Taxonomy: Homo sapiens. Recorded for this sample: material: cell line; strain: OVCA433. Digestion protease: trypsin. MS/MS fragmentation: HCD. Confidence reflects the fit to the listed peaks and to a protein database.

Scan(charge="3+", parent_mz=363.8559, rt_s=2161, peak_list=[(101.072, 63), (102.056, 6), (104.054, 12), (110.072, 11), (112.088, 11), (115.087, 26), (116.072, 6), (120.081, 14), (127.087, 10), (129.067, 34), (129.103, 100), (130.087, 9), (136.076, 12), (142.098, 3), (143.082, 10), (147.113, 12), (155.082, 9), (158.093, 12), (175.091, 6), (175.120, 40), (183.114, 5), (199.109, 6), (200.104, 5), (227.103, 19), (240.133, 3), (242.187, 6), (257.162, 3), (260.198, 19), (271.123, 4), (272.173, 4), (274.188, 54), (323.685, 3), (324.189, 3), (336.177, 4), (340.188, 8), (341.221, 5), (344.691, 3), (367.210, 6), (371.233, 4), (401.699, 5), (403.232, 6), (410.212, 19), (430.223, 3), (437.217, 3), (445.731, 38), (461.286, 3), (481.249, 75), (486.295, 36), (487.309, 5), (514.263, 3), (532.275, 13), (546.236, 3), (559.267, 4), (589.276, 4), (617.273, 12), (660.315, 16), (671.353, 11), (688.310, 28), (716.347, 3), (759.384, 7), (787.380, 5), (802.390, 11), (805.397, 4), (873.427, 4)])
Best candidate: GAAAMREEVR
Match probability: 99%
Could also be: none
Molecular formula: C43H76N16O15S | Precursor mass error: +5.7 ppm | Cleavages seen: 8 of 9 | From protein: E3 ubiquitin-protein ligase UBR4 (UBR4, Q5T4S7) | Observed mass: 1088.546 Da | Residues the ladder does not order: G1-A2
Identified fragments: a2 = 101.072 | immonium E = 102.056 | immonium M = 104.054 | immonium R-NH3 = 112.088 | internal-AA-CO = 115.087 | b2 = 129.067 | internal-AA = 143.082 | y1-NH3 = 158.093 | y1 = 175.120 | b3 = 200.104 | y2-NH3 = 257.162 | y2 = 274.188 | y5-NH3^2 = 336.177 | y5^2 = 344.691 | y6-NH3^2 = 401.699 | y3 = 403.232 | y6^2 = 410.212 | internal-AAMR = 430.223 | y7-NH3^2 = 437.217 | y7^2 = 445.731 | y8^2 = 481.249 | y4-H2O = 514.263 | y4 = 532.275 | internal-MREE = 546.236 | y5-NH3 = 671.353 | y6-NH3 = 802.390 | y7-NH3 = 873.427